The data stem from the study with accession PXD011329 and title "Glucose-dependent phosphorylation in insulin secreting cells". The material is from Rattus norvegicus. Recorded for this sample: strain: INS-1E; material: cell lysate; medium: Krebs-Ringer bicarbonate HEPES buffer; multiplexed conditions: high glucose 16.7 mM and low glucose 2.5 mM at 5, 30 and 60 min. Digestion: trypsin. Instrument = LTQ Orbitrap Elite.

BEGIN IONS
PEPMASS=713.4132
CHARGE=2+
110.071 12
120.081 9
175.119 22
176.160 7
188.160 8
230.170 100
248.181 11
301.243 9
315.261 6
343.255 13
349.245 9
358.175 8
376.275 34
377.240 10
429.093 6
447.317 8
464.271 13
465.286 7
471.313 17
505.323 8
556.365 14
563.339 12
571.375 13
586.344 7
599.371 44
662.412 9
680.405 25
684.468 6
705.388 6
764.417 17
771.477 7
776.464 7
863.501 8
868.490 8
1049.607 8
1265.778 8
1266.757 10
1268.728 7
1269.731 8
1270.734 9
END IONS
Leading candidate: [TMT6plex]-FSVVC[Carbamidomethyl]VEK[TMT6plex] (99%)
Chemical formula: C59[13C]8H110N12[15N]2O17S; Mass error: +1.1 ppm; Share of listed intensity explained: 43%; Bond coverage: 6 of 7; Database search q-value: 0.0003; Protein match: DNA (cytosine-5)-methyltransferase 3A (Dnmt3a, Q1LZ53); Protein's organism: Rattus norvegicus
Fragment matches: 120.081 Imm-F, 230.170 cleaved tag, 349.245 a1, 376.275 y1, 377.240 b1, 464.271 b2, 505.323 y2, 563.339 b3, 662.412 b4, 764.417 y4, 863.501 y5, 1049.607 y7